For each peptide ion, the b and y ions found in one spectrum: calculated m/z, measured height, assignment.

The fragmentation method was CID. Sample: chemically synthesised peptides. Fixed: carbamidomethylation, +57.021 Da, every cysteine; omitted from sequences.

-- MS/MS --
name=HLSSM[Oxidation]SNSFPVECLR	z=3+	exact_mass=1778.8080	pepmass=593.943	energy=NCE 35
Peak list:
productMz:175.1190 | ab:1.3 | label:y1
productMz:213.1108 | ab:1.3 | label:b4++
productMz:224.6205 | ab:0.3 | label:y3++
productMz:251.1503 | ab:1.6 | label:b2
productMz:286.6285 | ab:0.2 | label:b5++
productMz:288.2030 | ab:1.5 | label:y2
productMz:289.1418 | ab:0.5 | label:y4++
productMz:330.1445 | ab:1.1 | label:b6++
productMz:338.1823 | ab:0.7 | label:b3
productMz:387.1660 | ab:47.4 | label:b7++
productMz:387.2024 | ab:47.4 | label:y6++
productMz:425.2143 | ab:1.2 | label:b4
productMz:430.6820 | ab:12.8 | label:b8++
productMz:448.2337 | ab:4.8 | label:y3
productMz:460.7366 | ab:12.1 | label:y7++
productMz:504.2162 | ab:29.9 | label:b9++
productMz:504.2526 | ab:29.9 | label:y8++
productMz:552.7426 | ab:5.7 | label:b10++
productMz:561.2740 | ab:3.1 | label:y9++
productMz:572.2497 | ab:5.1 | label:b5
productMz:577.2762 | ab:13.5 | label:y4
productMz:602.2768 | ab:1.5 | label:b11++
productMz:659.2817 | ab:1.6 | label:b6
productMz:666.7981 | ab:2.3 | label:b12++
productMz:676.3447 | ab:5.9 | label:y5
productMz:678.3077 | ab:1.3 | label:y11++
productMz:721.8238 | ab:1.0 | label:y12++
productMz:746.8134 | ab:1.3 | label:b13++
productMz:765.3398 | ab:9.6 | label:y13++
productMz:773.3246 | ab:100.0 | label:b7
productMz:773.3975 | ab:100.0 | label:y6
productMz:803.3554 | ab:6.9 | label:b14++
productMz:860.3567 | ab:9.3 | label:b8
productMz:920.4658 | ab:4.6 | label:y7
productMz:1007.4251 | ab:21.8 | label:b9
productMz:1007.4979 | ab:21.8 | label:y8
productMz:1104.4779 | ab:0.1 | label:b10
productMz:1203.5463 | ab:0.1 | label:b11

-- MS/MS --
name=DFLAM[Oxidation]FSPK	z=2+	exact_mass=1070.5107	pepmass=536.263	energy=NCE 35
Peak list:
productMz:244.1656 | ab:16.1 | label:y2
productMz:263.1026 | ab:51.0 | label:b2
productMz:313.1544 | ab:0.6 | label:y5++
productMz:331.1976 | ab:28.1 | label:y3
productMz:348.6729 | ab:2.8 | label:y6++
productMz:376.1867 | ab:29.7 | label:b3
productMz:405.2149 | ab:36.0 | label:y7++
productMz:447.2238 | ab:11.6 | label:b4
productMz:478.2660 | ab:22.3 | label:y4
productMz:478.7491 | ab:22.3 | label:y8++
productMz:594.2592 | ab:11.2 | label:b5
productMz:625.3014 | ab:27.9 | label:y5
productMz:696.3385 | ab:100.0 | label:y6
productMz:741.3276 | ab:16.8 | label:b6
productMz:809.4226 | ab:84.3 | label:y7
productMz:828.3597 | ab:22.1 | label:b7
productMz:925.4124 | ab:1.3 | label:b8
productMz:956.4910 | ab:0.1 | label:y8

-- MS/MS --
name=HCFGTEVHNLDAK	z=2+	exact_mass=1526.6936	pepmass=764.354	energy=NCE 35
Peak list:
productMz:218.1499 | ab:4.5 | label:y2
productMz:298.0968 | ab:40.7 | label:b2
productMz:333.1768 | ab:8.8 | label:y3
productMz:349.1850 | ab:0.2 | label:y6++
productMz:416.1763 | ab:0.3 | label:b7++
productMz:445.1653 | ab:7.3 | label:b3
productMz:446.2609 | ab:7.2 | label:y4
productMz:463.2405 | ab:1.0 | label:y8++
productMz:484.7058 | ab:5.1 | label:b8++
productMz:502.1867 | ab:3.3 | label:b4
productMz:513.7643 | ab:0.2 | label:y9++
productMz:541.7272 | ab:18.5 | label:b9++
productMz:542.2751 | ab:18.5 | label:y10++
productMz:560.3038 | ab:21.3 | label:y5
productMz:598.2693 | ab:8.9 | label:b10++
productMz:603.2344 | ab:4.8 | label:b5
productMz:615.8093 | ab:1.9 | label:y11++
productMz:655.7828 | ab:89.6 | label:b11++
productMz:691.3013 | ab:59.8 | label:b12++
productMz:695.8246 | ab:86.1 | label:y12++
productMz:697.3628 | ab:36.2 | label:y6
productMz:732.2770 | ab:22.1 | label:b6
productMz:796.4312 | ab:25.5 | label:y7
productMz:831.3454 | ab:26.8 | label:b7
productMz:925.4738 | ab:13.5 | label:y8
productMz:968.4043 | ab:19.7 | label:b8
productMz:1026.5215 | ab:10.5 | label:y9
productMz:1082.4473 | ab:11.3 | label:b9
productMz:1083.5430 | ab:53.6 | label:y10
productMz:1195.5312 | ab:16.6 | label:b10
productMz:1230.6113 | ab:100.0 | label:y11
productMz:1310.5582 | ab:44.6 | label:b11
productMz:1381.5953 | ab:3.7 | label:b12
productMz:1390.6420 | ab:16.0 | label:y12

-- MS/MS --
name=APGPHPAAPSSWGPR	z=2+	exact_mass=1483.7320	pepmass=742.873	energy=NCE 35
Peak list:
productMz:226.1186 | ab:0.1 | label:b3
productMz:272.1717 | ab:0.5 | label:y2
productMz:323.1714 | ab:0.4 | label:b4
productMz:329.1932 | ab:0.8 | label:y3
productMz:350.1823 | ab:0.1 | label:b8++
productMz:393.6983 | ab:0.2 | label:y7++
productMz:429.2169 | ab:0.4 | label:y8++
productMz:442.2247 | ab:4.0 | label:b10++
productMz:460.2303 | ab:11.3 | label:b5
productMz:464.7354 | ab:0.1 | label:y9++
productMz:485.7407 | ab:0.1 | label:b11++
productMz:513.2618 | ab:5.4 | label:y10++
productMz:515.2725 | ab:1.2 | label:y4
productMz:557.2831 | ab:1.0 | label:b6
productMz:581.7913 | ab:11.6 | label:y11++
productMz:602.3045 | ab:0.8 | label:y5
productMz:607.2911 | ab:0.1 | label:b13++
productMz:628.3202 | ab:3.2 | label:b7
productMz:630.3176 | ab:14.3 | label:y12++
productMz:655.8174 | ab:0.2 | label:b14++
productMz:658.8284 | ab:52.4 | label:y13++
productMz:689.3365 | ab:1.2 | label:y6
productMz:699.3573 | ab:10.3 | label:b8
productMz:707.3547 | ab:16.7 | label:y14++
productMz:786.3893 | ab:19.5 | label:y7
productMz:796.4100 | ab:0.1 | label:b9
productMz:857.4265 | ab:10.0 | label:y8
productMz:883.4421 | ab:0.5 | label:b10
productMz:928.4636 | ab:8.3 | label:y9
productMz:970.4741 | ab:0.8 | label:b11
productMz:1025.5164 | ab:100.0 | label:y10
productMz:1156.5535 | ab:2.1 | label:b12
productMz:1162.5752 | ab:3.5 | label:y11
productMz:1213.5748 | ab:1.7 | label:b13
productMz:1259.6279 | ab:3.6 | label:y12
productMz:1310.6277 | ab:0.3 | label:b14
productMz:1316.6494 | ab:3.5 | label:y13
productMz:1413.7021 | ab:0.1 | label:y14

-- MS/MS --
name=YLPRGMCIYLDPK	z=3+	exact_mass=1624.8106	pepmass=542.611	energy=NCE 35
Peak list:
productMz:180.0999 | ab:0.1 | label:y3++
productMz:244.1656 | ab:15.8 | label:y2
productMz:265.6579 | ab:0.1 | label:b4++
productMz:277.1547 | ab:14.7 | label:b2
productMz:294.1686 | ab:0.2 | label:b5++
productMz:318.1736 | ab:0.7 | label:y5++
productMz:359.1925 | ab:1.1 | label:y3
productMz:359.6889 | ab:0.2 | label:b6++
productMz:374.7156 | ab:0.8 | label:y6++
productMz:439.7042 | ab:3.9 | label:b7++
productMz:454.7310 | ab:1.1 | label:y7++
productMz:472.2766 | ab:2.2 | label:y4
productMz:496.2462 | ab:6.2 | label:b8++
productMz:520.2512 | ab:1.5 | label:y8++
productMz:530.3085 | ab:2.2 | label:b4
productMz:577.7779 | ab:3.5 | label:b9++
productMz:587.3300 | ab:0.1 | label:b5
productMz:626.8125 | ab:0.9 | label:y10++
productMz:634.3199 | ab:1.7 | label:b10++
productMz:635.3399 | ab:6.1 | label:y5
productMz:675.3389 | ab:100.0 | label:y11++
productMz:691.8334 | ab:32.0 | label:b11++
productMz:718.3705 | ab:1.0 | label:b6
productMz:731.8809 | ab:1.1 | label:y12++
productMz:740.3598 | ab:0.6 | label:b12++
productMz:748.4240 | ab:2.9 | label:y6
productMz:878.4011 | ab:1.6 | label:b7
productMz:908.4546 | ab:0.4 | label:y7
productMz:991.4852 | ab:1.5 | label:b8
productMz:1096.5166 | ab:0.1 | label:y9
productMz:1154.5486 | ab:0.1 | label:b9

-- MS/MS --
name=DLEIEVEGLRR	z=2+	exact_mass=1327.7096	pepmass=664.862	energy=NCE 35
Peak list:
productMz:577.8062 | ab:1.6 | label:b10++
productMz:630.3682 | ab:23.1 | label:y5
productMz:699.3560 | ab:17.4 | label:b6
productMz:729.4366 | ab:48.9 | label:y6
productMz:828.3986 | ab:11.7 | label:b7
productMz:858.4792 | ab:25.0 | label:y7
productMz:885.4200 | ab:4.6 | label:b8
productMz:971.5632 | ab:12.1 | label:y8
productMz:998.5041 | ab:2.8 | label:b9
productMz:1100.6058 | ab:4.0 | label:y9
productMz:1154.6052 | ab:100.0 | label:b10
productMz:1213.6899 | ab:0.1 | label:y10

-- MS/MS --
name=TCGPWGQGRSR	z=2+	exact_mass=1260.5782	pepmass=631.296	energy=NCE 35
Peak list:
productMz:262.0856 | ab:30.7 | label:b2
productMz:262.1510 | ab:30.7 | label:y2
productMz:302.1697 | ab:3.6 | label:y5++
productMz:319.1071 | ab:7.2 | label:b3
productMz:330.6805 | ab:5.3 | label:y6++
productMz:416.1598 | ab:4.8 | label:b4
productMz:418.2521 | ab:2.6 | label:y3
productMz:423.7201 | ab:3.4 | label:y7++
productMz:472.2465 | ab:46.2 | label:y8++
productMz:475.2736 | ab:13.5 | label:y4
productMz:500.7245 | ab:100.0 | label:b9++
productMz:500.7572 | ab:100.0 | label:y9++
productMz:544.2405 | ab:6.0 | label:b10++
productMz:580.7725 | ab:37.5 | label:y10++
productMz:602.2391 | ab:20.1 | label:b5
productMz:603.3322 | ab:17.6 | label:y5
productMz:659.2606 | ab:4.0 | label:b6
productMz:660.3536 | ab:17.7 | label:y6
productMz:787.3192 | ab:9.3 | label:b7
productMz:844.3406 | ab:6.5 | label:b8
productMz:846.4329 | ab:5.2 | label:y7
productMz:943.4857 | ab:6.0 | label:y8
productMz:1000.4418 | ab:29.9 | label:b9
productMz:1000.5071 | ab:29.9 | label:y9
productMz:1087.4738 | ab:27.1 | label:b10
productMz:1160.5378 | ab:0.2 | label:y10